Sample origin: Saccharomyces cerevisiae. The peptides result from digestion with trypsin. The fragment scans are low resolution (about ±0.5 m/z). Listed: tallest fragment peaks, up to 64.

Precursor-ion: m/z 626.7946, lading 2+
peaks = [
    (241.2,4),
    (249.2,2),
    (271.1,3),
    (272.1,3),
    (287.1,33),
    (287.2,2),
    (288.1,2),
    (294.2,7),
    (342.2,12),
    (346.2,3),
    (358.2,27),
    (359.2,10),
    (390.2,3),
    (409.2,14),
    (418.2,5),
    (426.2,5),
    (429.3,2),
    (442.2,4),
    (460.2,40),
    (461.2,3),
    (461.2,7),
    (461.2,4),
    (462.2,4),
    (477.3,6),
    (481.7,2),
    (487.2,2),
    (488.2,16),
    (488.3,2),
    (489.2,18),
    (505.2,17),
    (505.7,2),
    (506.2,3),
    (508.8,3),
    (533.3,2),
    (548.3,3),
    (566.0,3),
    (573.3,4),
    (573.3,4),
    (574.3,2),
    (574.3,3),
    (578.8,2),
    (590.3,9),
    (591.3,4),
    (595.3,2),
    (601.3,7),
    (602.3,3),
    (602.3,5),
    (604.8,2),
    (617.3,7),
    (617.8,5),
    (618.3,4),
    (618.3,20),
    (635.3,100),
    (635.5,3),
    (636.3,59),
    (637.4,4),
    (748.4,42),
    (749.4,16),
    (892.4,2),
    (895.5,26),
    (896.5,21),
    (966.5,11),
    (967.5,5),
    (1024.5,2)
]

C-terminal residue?
Lysine, i.e. K.

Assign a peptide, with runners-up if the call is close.
DGNAFIPEDFK
Match probability: 0.99

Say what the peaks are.
294.2 [y2] | 409.2 [y3] | 635.3 [y5] | 748.4 [y6] | 895.5 [y7] | 966.5 [y8] | 287.1 [b3] | 358.2 [b4] | 505.2 [b5] | 617.3 [y5-H2O] | 487.2 [b5-H2O] | 488.2 [b5-NH3] | 601.3 [b6-NH3] | 477.3 [a5] | 590.3 [a6] | 617.8 [prec-H2O²⁺] | 359.2 [b4+i] | 602.3 [b6-NH3+i] | 749.4 [y6+i] | 967.5 [y8+i]

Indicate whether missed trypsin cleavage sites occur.
No site was missed.

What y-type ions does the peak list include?
y2, y3, y5, y6, y7 and y8.

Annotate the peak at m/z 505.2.
Assignment for m/z 505.2: b5, i.e. the first 5 residues (DGNAF), charge 1+.

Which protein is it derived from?
Bax inhibitor 1 (BXI1, P48558), residues 24 to 34.